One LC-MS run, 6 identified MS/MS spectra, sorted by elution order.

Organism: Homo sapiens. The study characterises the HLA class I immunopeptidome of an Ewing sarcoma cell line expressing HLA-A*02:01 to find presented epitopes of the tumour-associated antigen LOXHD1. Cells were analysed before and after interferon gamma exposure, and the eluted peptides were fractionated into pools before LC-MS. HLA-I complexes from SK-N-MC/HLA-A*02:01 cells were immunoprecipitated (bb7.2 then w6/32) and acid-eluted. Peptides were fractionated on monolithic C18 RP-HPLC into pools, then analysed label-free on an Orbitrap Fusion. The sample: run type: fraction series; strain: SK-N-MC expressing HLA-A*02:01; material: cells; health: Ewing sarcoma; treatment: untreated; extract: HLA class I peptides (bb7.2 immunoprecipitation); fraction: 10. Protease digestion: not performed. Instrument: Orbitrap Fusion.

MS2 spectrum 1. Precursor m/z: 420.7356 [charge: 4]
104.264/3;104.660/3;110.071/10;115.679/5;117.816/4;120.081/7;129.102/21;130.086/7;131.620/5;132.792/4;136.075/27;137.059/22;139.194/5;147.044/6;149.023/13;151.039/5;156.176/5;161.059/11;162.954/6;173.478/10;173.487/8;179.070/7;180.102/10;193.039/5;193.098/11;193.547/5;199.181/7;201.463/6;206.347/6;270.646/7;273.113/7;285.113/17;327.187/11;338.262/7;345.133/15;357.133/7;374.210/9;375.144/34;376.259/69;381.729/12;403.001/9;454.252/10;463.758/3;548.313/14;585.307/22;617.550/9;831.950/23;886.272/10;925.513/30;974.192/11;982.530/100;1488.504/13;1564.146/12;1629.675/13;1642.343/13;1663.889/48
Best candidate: ILM[+15.9949]PNIGYGSNKKTK
Conf.: 90%
Peak identities: [(376.259, "y3"), (381.729, "y7++"), (925.513, "y8"), (982.530, "y9"), (548.313, "y10++"), (374.210, "b3"), (585.307, "b5"), (129.102, "y1-H2O"), (130.086, "y1-NH3"), (454.252, "y8-H2O++"), (199.181, "a2"), (136.075, "Imm-Y")]

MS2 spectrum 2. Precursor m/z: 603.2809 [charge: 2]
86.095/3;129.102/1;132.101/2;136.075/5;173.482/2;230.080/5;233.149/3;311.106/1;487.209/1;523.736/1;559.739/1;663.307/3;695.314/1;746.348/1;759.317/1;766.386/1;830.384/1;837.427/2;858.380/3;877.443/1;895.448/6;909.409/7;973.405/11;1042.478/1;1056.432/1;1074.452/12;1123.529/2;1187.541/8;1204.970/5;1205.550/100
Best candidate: YM[+15.9949]YREVDTL
Conf.: 99%
Peak identities: [(132.101, "y1"), (233.149, "y2"), (895.448, "y7"), (1042.478, "y8"), (311.106, "b2"), (759.317, "b5"), (858.380, "b6"), (973.405, "b7"), (487.209, "b7++"), (1074.452, "b8"), (877.443, "y7-H2O"), (695.314, "b5-CH4SO"), (909.409, "b7-CH4SO"), (1056.432, "b8-H2O"), (830.384, "a6"), (1205.550, "parent"), (86.095, "Imm-L/I"), (136.075, "Imm-Y")]

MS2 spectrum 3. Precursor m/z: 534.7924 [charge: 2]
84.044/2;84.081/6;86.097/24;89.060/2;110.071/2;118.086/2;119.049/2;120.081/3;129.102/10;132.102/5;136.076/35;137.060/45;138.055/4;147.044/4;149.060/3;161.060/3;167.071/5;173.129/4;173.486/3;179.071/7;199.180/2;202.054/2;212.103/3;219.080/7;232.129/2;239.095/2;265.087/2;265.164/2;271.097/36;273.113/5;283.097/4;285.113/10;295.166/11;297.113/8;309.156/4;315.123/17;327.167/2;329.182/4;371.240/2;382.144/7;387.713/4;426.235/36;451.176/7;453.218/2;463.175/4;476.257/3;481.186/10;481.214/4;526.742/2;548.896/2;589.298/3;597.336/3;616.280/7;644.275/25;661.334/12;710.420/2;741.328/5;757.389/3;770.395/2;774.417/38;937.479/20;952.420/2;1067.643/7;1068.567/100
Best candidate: KM[+15.9949]SLANIYL
Conf.: 95%
Peak identities: [(132.102, "y1"), (295.166, "y2"), (476.257, "b4"), (661.334, "b6"), (774.417, "b7"), (387.713, "b7++"), (937.479, "b8"), (597.336, "b6-CH4SO"), (710.420, "b7-CH4SO"), (757.389, "b7-NH3"), (84.081, "Imm-K-NH3"), (86.097, "Imm-L/I"), (136.076, "Imm-Y")]
Apparently also in the isolation window: AM[+15.9949]YVYPPNV [z=2] - y1 118.086, b2 219.080, y2 232.129, y3 329.182, b3 382.144, y4 426.235, b4 481.214, y5 589.298, b5 644.275, b6 741.328, b8 952.420

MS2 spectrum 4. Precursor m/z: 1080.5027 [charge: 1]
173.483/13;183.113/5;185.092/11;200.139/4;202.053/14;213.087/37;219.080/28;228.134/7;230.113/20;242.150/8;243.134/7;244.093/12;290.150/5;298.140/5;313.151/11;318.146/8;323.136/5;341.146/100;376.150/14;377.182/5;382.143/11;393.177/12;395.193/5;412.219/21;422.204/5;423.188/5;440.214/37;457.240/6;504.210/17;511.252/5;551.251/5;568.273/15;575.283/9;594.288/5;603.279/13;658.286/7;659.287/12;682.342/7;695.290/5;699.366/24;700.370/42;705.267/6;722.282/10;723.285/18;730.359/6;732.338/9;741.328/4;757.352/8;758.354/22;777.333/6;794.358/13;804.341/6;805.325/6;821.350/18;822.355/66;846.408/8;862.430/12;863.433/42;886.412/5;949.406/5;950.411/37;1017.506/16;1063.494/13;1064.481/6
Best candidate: AM[+15.9949]YPDQVQL
Conf.: 90%
Peak identities: [(699.366, "y6"), (862.430, "y7"), (219.080, "b2"), (382.143, "b3"), (722.282, "b6"), (821.350, "b7"), (949.406, "b8"), (242.150, "y2-H2O"), (682.342, "y6-NH3"), (318.146, "b3-CH4SO"), (658.286, "b6-CH4SO"), (757.352, "b7-CH4SO")]

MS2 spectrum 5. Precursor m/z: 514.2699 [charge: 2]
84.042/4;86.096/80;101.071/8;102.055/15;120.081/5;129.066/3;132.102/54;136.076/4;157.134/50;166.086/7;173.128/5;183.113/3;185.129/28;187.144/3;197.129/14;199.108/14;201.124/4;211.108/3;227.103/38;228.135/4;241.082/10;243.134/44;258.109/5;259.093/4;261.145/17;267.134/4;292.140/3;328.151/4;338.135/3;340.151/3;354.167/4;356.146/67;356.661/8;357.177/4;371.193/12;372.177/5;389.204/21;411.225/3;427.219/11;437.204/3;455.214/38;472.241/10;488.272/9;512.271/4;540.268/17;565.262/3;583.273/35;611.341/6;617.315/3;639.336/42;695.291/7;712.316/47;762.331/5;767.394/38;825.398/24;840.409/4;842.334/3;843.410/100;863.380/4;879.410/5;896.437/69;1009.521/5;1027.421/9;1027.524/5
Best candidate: ALPEEVQEL
Conf.: 99%
Peak identities: [(132.102, "y1"), (261.145, "y2"), (389.204, "y3"), (488.272, "y4"), (617.315, "y5"), (843.410, "y7"), (185.129, "b2"), (411.225, "b4"), (540.268, "b5"), (639.336, "b6"), (767.394, "b7"), (896.437, "b8"), (243.134, "y2-H2O"), (371.193, "y3-H2O"), (372.177, "y3-NH3"), (825.398, "y7-H2O"), (879.410, "b8-NH3"), (157.134, "a2"), (512.271, "a5"), (611.341, "a6"), (199.108, "PE-CO internal"), (227.103, "PE internal"), (228.135, "VQ internal"), (241.082, "EE-H2O internal"), (258.109, "QE internal"), (259.093, "EE internal"), (338.135, "PEE-H2O internal"), (356.146, "PEE internal"), (357.177, "EVQ internal"), (455.214, "PEEV internal"), (583.273, "PEEVQ internal"), (712.316, "PEEVQE internal"), (86.096, "Imm-L/I"), (101.071, "Imm-Q"), (102.055, "Imm-E")]

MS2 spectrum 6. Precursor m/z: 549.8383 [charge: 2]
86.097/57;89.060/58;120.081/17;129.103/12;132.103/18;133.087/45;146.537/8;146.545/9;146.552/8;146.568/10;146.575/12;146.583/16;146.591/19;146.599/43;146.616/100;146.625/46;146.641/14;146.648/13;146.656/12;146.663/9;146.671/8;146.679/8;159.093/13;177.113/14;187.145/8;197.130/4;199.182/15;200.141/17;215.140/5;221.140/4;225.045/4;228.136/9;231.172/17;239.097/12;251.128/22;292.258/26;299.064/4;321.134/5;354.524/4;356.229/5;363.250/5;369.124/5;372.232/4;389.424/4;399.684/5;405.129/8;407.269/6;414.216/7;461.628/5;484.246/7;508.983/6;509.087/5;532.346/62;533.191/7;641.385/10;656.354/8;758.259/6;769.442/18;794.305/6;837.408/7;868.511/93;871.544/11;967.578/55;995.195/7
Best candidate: NLWKNIVVL
Conf.: 99%
Peak identities: [(132.103, "y1"), (231.172, "y2"), (871.544, "y7"), (228.136, "b2"), (414.216, "b3"), (656.354, "b5"), (769.442, "b6"), (868.511, "b7"), (967.578, "b8"), (200.141, "a2"), (356.229, "KNI internal"), (86.097, "Imm-L/I"), (159.093, "Imm-W")]